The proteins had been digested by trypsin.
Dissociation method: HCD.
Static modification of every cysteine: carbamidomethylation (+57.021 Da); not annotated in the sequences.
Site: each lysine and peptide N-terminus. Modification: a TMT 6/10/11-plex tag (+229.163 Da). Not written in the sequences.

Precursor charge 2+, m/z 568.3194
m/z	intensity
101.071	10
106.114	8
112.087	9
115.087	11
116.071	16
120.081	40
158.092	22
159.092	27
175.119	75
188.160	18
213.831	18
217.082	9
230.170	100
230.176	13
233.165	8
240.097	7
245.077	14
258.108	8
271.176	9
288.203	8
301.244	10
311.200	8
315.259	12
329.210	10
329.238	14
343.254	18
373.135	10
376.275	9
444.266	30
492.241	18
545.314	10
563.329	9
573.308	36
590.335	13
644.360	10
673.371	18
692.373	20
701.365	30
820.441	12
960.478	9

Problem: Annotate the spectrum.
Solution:
- immonium Q, 101.07
- immonium R-NH3, 112.09
- immonium F, 120.08
- y(1)-NH3, 158.09
- y(1), 175.12
- int DE-CO, 217.08
- tag ion, 230.17
- int EQ-H2O, 240.10
- int DE, 245.08
- int EQ, 258.11
- y(2)-NH3, 271.18
- y(2), 288.20
- a(1), 301.24
- b(1), 329.24
- int DEQ, 373.14
- b(2), 444.27
- a(3), 545.31
- y(4), 563.33
- b(3), 573.31
- a(4), 673.37
- y(5), 692.37
- b(4), 701.37

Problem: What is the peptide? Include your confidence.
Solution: VDEQFLR 0.99

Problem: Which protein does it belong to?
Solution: RNA helicase aquarius (salsa, Q7KSN8), residues 413 to 419.

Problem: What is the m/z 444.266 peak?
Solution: The identity of the m/z 444.266 peak is b(2): the first 2 residues (VD), charge 1+.

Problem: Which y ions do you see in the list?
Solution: y1, y2, y4 and y5.

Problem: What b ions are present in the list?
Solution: b1, b2, b3 and b4.